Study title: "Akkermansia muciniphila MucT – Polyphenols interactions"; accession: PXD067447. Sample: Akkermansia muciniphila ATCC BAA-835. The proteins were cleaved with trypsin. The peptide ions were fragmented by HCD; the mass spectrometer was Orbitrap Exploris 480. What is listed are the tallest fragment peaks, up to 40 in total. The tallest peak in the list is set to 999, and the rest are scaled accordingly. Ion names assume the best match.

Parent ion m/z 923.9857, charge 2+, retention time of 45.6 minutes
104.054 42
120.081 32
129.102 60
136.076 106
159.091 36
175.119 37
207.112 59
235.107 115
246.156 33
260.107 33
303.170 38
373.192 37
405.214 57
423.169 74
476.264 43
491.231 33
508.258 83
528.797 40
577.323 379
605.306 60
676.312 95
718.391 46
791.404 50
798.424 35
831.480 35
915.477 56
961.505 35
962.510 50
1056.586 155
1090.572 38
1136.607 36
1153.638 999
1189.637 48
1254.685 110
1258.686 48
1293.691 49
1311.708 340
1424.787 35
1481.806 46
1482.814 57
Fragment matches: 175.119 y1 +R, 246.156 y2 +A, 476.264 y4 +MV, 605.306 y5 +E, 718.391 y6 +L, 831.480 y7 +L, 1056.586 y9 +PQ, 528.797 y9^2+, 1153.638 y10 +P, 577.323 y10^2+, 1254.685 y11 +T, 1311.708 y12 +G, 1424.787 y13 +L, 1481.806 y14 +G, 235.107 b2 +YA, 423.169 b4 +MG, 1136.607 y10-NH3, 1293.691 y12-H2O, 798.424 y15-NH3^2+, 676.312 b7-H2O, 207.112 a2, 260.107 internal-AMG, 373.192 internal-AMGL, 104.054 immonium M, 136.076 immonium Y, 1482.814 y14 13C
Proposed sequence: YAMGLGTPPQLLEMVAR
Reliability: very high
Modifications: none | Bonds covered: 13 of 16 | From protein: Queuine tRNA-ribosyltransferase (tgt, B2UMR2) | Residues: 249-265 | Species: Akkermansia muciniphila